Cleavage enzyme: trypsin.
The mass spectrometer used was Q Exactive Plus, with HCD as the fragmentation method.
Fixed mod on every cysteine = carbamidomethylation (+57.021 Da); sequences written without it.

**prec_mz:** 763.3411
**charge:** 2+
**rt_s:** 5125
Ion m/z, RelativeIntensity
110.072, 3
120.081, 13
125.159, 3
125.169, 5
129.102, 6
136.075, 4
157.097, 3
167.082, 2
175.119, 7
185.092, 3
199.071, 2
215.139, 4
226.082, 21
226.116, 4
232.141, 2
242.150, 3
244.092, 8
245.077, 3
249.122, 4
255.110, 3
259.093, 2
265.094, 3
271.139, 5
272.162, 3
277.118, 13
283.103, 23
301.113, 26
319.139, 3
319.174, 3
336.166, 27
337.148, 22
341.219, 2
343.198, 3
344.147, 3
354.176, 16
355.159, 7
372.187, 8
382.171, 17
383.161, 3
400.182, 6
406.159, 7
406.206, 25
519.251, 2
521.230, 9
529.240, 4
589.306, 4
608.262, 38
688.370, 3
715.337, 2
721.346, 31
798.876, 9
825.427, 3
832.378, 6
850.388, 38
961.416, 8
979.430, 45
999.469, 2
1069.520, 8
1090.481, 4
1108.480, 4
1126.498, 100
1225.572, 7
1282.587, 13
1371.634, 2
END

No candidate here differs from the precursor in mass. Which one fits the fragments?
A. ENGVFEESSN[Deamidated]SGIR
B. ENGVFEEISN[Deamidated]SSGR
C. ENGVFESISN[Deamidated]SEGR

B. b and y ions matched in the spectrum: 10 for A, 15 for B and 10 for C.

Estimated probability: 99%
Fragment assignments: 1126.498 (y10); 979.430 (y9); 850.388 (y8); 608.262 (y6); 721.346 (y7); 301.113 (b3); 406.206 (y4); 283.103 (b3-H2O); 226.082 (b2-H2O); 382.171 (b4-H2O); 120.081 (immonium F); 1282.587 (y12); 277.118 (internal FE); 521.230 (y5); 961.416 (y9-H2O); 372.187 (a4); 244.092 (b2); 175.119 (y1); 406.159 (internal FEE); 1225.572 (y11); 129.102 (internal GV-CO); 400.182 (b4); 832.378 (y8-H2O); 271.139 (internal NGV); 529.240 (b5-H2O); 1108.480 (y10-H2O); 249.122 (internal FE-CO); 319.174 (y3); 157.097 (internal GV); 232.141 (y2); 259.093 (internal EE)